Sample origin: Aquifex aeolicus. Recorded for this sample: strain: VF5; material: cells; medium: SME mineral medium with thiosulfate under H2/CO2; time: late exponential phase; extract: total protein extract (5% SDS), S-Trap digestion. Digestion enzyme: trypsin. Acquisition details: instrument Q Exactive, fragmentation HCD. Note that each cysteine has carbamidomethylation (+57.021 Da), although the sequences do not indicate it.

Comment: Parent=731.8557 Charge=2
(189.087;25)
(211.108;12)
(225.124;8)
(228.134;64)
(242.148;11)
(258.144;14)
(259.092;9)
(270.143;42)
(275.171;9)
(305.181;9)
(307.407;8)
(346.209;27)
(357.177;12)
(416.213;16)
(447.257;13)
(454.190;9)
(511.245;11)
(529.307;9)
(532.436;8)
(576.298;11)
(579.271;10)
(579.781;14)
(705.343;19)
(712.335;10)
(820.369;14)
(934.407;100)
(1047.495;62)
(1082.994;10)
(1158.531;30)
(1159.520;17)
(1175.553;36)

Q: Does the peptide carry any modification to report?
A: The answer is no.

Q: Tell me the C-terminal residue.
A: K = lysine.

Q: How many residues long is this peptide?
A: It has 13 residues.

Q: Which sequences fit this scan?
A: STVQINDEETAQK
P(correct): 99%

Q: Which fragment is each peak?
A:
- b2, 189.087
- internal-VQ, 228.134
- internal-QI, 242.148
- y2-NH3, 258.144
- internal-EE, 259.092
- b3-H2O, 270.143
- y2, 275.171
- y3, 346.209
- b4, 416.213
- y4, 447.257
- y5, 576.298
- y10-H2O++, 579.271
- y6, 705.343
- y7, 820.369
- y8, 934.407
- y9, 1047.495
- y10-NH3, 1158.531
- y10, 1175.553

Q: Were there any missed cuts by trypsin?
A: It has none.

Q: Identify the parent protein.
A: Probable transcriptional regulatory protein aq_1575 (aq_1575, O67517), residues 205 to 217.

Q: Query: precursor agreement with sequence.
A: Calculation gives m/z 731.8546, hence an error of +1.5 ppm.

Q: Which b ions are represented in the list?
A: b2 and b4.